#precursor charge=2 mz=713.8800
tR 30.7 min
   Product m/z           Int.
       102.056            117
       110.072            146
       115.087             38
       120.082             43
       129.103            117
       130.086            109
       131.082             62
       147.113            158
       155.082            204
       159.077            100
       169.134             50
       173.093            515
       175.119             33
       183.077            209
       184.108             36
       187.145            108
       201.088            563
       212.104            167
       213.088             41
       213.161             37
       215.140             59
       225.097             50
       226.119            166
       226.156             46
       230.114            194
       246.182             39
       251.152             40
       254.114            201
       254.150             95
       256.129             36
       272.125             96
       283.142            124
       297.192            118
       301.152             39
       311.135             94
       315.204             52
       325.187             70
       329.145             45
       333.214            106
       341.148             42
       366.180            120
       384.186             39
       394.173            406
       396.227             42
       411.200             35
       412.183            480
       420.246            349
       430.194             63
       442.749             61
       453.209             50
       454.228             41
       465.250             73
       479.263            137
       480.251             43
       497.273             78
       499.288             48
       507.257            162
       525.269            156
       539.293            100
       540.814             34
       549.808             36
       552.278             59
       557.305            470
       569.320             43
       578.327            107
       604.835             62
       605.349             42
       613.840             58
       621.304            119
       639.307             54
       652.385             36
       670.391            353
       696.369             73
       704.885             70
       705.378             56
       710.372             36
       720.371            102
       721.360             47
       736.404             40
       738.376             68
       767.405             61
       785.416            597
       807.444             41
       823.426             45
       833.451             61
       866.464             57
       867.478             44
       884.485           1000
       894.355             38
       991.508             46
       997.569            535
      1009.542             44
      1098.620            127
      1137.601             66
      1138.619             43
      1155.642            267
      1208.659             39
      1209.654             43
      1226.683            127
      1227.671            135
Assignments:
mz,ion
884.485,y8
785.416,y7
201.088,b2
997.569,y9
173.093,a2
412.183,b5-H2O
557.305,y5
670.391,y6
420.246,y4
1155.642,y11
183.077,b2-H2O
254.114,b3-H2O
230.114,internal AGT
212.104,internal AGT-H2O
147.113,y1
525.269,b6-H2O
110.072,imm. H
1098.620,y10
1226.683,y12
366.180,internal DIH
102.056,a1
129.103,y1-H2O
130.086,y1-NH3
187.145,internal TI-CO
578.327,y11 2+
333.214,y3
159.077,internal GT
539.293,y5-H2O
272.125,b3
311.135,b4-H2O
465.250,internal VDIH
430.194,b5
131.082,internal GT-CO
604.835,y12-H2O 2+
767.405,y7-H2O
442.749,y8 2+
215.140,internal TI
613.840,y12 2+
315.204,y3-H2O
453.209,internal DIHS
225.097,internal HS
499.288,y9 2+
329.145,b4
569.320,y11-H2O 2+
1138.619,y11-NH3
1209.654,y12-NH3
251.152,internal IH
1208.659,y12-H2O
246.182,y2
301.152,a4
213.161,internal IV
549.808,y10 2+
652.385,y6-H2O
411.200,internal HSSV
Peptide candidates: {"EAAGTIVDIHSSVK": "99%"}
Modified residues: none
Theoretical neutral mass: 1425.7464 Da
Error: -0.6 ppm
Order taken from the database: E1-A2

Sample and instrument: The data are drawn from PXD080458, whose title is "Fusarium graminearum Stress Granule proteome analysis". This sample is of Fusarium graminearum origin. Recorded for this sample: extract: stress granule-enriched fraction. Digestion: trypsin. Analysis was carried out on Q Exactive.